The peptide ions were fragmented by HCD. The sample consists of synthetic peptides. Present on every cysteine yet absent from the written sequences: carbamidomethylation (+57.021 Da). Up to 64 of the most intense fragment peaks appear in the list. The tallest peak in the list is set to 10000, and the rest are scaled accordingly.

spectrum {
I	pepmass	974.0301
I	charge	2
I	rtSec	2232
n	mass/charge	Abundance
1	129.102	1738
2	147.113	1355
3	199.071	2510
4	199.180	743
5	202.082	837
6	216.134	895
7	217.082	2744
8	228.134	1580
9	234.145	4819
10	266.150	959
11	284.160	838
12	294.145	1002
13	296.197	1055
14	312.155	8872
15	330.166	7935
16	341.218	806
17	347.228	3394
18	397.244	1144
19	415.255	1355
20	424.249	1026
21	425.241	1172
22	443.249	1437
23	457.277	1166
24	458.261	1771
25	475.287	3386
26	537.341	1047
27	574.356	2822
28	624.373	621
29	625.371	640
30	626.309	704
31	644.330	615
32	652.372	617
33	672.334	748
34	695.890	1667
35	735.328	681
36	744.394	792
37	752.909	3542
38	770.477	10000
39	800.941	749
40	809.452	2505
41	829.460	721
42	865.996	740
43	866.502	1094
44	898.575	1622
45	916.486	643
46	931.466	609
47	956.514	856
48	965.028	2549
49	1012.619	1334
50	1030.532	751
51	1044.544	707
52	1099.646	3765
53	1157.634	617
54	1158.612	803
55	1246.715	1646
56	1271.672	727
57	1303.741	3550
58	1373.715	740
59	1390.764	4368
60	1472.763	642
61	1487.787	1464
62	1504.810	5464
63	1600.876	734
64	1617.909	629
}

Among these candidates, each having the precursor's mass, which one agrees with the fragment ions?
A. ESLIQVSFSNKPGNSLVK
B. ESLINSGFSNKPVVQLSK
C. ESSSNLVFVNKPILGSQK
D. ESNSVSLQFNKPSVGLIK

Option B.

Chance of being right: 0.99
What each peak is: 129.10 = y1-H2O; 147.11 = y1; 199.07 = b2-H2O; 202.08 = NS internal; 216.13 = y2-H2O; 217.08 = b2; 228.13 = IN internal; 234.15 = y2; 296.20 = PVV internal; 312.16 = b3-H2O; 330.17 = b3; 341.22 = LIN internal; 347.23 = y3; 415.26 = a4; 425.24 = b4-H2O; 443.25 = b4; 457.28 = y4-H2O; 458.26 = y4-NH3; 475.29 = y4; 537.34 = PVVQL internal; 574.36 = y5; 624.37 = PVVQLS internal; 626.31 = b6-H2O; 644.33 = b6; 652.37 = y12(2+); 695.89 = y13(2+); 744.39 = y14-NH3(2+); 752.91 = y14(2+); 770.48 = y7; 800.94 = y15-NH3(2+); 809.45 = y15(2+); 866.00 = y16(2+); 866.50 = y16(2+) isotope; 898.58 = y8; 965.03 = precursor-H2O(2+); 1012.62 = y9; 1099.65 = y10; 1246.72 = y11; 1303.74 = y12; 1373.72 = b13; 1390.76 = y13; 1472.76 = b14; 1487.79 = y14-NH3; 1504.81 = y14; 1600.88 = y15-NH3; 1617.91 = y15